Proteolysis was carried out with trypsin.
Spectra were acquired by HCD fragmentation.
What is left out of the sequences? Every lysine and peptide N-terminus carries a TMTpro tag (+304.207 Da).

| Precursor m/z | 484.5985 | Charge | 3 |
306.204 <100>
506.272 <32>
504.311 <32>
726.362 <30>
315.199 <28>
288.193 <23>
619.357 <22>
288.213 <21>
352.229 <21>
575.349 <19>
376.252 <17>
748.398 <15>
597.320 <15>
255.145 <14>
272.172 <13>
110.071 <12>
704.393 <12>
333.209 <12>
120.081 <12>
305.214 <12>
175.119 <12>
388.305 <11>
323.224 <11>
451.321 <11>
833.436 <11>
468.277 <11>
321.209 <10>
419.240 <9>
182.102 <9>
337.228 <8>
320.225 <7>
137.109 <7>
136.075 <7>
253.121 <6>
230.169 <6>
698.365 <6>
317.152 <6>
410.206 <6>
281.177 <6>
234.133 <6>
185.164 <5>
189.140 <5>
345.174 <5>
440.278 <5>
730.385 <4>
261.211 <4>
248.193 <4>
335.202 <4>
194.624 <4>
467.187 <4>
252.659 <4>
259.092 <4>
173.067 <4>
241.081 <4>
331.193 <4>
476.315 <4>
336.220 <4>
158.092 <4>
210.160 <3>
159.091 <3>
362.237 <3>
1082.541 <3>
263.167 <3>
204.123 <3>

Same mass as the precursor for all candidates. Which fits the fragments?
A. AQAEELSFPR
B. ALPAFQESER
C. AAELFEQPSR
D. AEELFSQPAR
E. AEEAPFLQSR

A, peptide AQAEELSFPR. Series b and y, matched ions: 11 for A, 2 for B, 2 for C, 2 for D and 2 for E.

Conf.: 0.99
Peak labels:
imm F: 120.081
y1-NH3: 158.092
y1: 175.119
y2-NH3: 255.145
y2: 272.172
cleaved tag: 305.214
b1: 376.252
y3: 419.240
a2: 476.315
b2: 504.311
y4: 506.272
b3: 575.349
y5: 619.357
b4: 704.393
y6-H2O: 730.385
y6: 748.398
b5: 833.436